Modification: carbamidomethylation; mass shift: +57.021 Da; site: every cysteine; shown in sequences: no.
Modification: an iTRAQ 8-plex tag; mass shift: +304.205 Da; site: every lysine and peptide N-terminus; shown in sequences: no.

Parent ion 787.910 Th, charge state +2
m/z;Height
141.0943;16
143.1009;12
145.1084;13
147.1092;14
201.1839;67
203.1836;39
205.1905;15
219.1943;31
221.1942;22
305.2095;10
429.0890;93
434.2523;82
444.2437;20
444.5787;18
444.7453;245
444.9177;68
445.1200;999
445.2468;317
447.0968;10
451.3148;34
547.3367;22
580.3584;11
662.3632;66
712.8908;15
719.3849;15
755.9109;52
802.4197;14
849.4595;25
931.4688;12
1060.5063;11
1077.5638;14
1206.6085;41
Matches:
* ELDGM(+15.99)EEK - 0.90
Modified residues: oxidation on M5
Theoretical neutral mass: 1573.8119 Da
Backbone bonds with an ion: 6 of 7
Observed mass: 1573.805 Da
Order taken from the database: M5-E6
Marked peaks: {"b1": 434.2523, "b3": 662.3632, "precursor-CH4SO++": 755.9109, "y1": 451.3148, "y5-CH4SO": 849.4595, "b2": 547.3367, "b4": 719.3849, "y7-CH4SO": 1077.5638, "b5-CH4SO": 802.4197, "b6-CH4SO": 931.4688, "b7-CH4SO": 1060.5063, "y2": 580.3584, "cleaved tag": 305.2095}

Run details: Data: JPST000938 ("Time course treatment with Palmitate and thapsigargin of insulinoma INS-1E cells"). organism=Rattus rattus. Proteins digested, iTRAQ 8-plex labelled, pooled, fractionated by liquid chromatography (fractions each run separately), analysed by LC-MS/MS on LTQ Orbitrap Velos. The sample: material: INS-1E insulinoma cells; strain: INS-1E. Protease: trypsin. Acquisition details: instrument LTQ Orbitrap Velos, fragmentation HCD.